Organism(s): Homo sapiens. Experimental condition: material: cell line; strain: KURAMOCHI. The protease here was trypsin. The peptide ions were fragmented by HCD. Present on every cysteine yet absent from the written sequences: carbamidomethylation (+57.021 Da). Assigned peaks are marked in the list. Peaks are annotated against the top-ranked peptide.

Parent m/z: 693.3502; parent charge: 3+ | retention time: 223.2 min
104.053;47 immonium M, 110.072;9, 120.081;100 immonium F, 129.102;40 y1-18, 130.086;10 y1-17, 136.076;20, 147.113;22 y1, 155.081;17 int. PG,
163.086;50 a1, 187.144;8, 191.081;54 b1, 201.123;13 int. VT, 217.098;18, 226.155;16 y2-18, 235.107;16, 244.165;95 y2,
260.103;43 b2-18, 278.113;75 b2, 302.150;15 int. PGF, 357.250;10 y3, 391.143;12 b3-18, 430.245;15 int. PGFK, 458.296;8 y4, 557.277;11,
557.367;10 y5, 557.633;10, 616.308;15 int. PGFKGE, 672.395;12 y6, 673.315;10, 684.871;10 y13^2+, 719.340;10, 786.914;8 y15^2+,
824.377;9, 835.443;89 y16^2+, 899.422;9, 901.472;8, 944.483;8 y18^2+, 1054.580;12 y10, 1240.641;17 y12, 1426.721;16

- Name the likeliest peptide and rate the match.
  (carb)-FSMPGFKGEGPEVDVTLPK [0.99]

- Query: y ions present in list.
  y1, y2, y3, y4, y5, y6, y10, y12, y13, y15, y16 and y18.

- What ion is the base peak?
  The annotation at m/z 120.081 is immonium F, which stands for the immonium ion of phenylalanine.

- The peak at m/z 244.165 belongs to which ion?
  Assignment for m/z 244.165: y2, i.e. the last 2 residues (PK), charge 1+.

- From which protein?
  Neuroblast differentiation-associated protein AHNAK (AHNAK, Q09666), residues 3610 to 3628.